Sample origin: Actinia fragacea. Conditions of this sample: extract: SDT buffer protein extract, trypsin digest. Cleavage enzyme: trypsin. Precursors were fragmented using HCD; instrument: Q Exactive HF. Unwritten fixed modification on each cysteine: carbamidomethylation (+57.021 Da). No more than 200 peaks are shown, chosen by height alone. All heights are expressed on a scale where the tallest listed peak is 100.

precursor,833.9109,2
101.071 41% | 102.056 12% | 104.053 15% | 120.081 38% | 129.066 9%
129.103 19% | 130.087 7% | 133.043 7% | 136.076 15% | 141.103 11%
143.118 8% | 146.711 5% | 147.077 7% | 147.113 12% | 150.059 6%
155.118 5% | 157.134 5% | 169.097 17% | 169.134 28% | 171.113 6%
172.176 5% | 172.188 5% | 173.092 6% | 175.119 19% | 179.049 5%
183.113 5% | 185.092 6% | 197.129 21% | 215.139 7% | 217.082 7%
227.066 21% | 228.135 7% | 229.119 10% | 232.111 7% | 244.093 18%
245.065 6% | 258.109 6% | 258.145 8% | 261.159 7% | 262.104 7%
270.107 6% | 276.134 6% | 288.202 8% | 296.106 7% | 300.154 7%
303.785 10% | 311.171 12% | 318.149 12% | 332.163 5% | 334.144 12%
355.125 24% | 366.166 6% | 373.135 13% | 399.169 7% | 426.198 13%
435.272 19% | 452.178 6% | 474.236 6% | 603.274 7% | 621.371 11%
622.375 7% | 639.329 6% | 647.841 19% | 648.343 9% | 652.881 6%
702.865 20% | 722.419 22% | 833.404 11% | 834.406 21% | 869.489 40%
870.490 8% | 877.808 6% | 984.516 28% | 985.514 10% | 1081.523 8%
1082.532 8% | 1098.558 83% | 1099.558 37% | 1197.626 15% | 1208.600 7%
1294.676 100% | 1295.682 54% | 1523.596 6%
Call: EDQPVNDFTSVFLR
Estimated probability: 99%
Mods: none; Elemental formula: C74H111N19O25; Theoretical neutral mass: 1665.7999 Da; Mass error: +4.4 ppm; Cleavages seen: 10 of 13; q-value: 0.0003
Annotation:
imm Q	101.071
a1	102.056
imm F	120.081
int(PV-CO)	169.134
y1	175.119
int(PV)	197.129
a2	217.082
b2-H2O	227.066
int(DQ)	244.093
int(FL)	261.159
y2	288.202
int(PVN)	311.171
b3-H2O	355.125
b3	373.135
int(PVND)	426.198
y3	435.272
b4-H2O	452.178
y5	621.371
y5 isotope	622.375
y11-NH3++	639.329
y11++	647.841
y11++ isotope	648.343
y12-H2O++	702.865
y6	722.419
y7	869.489
y7 isotope	870.490
y8	984.516
y8 isotope	985.514
y9-NH3	1081.523
y9-NH3 isotope	1082.532
y9	1098.558
y9 isotope	1099.558
y10	1197.626
y11	1294.676
y11 isotope	1295.682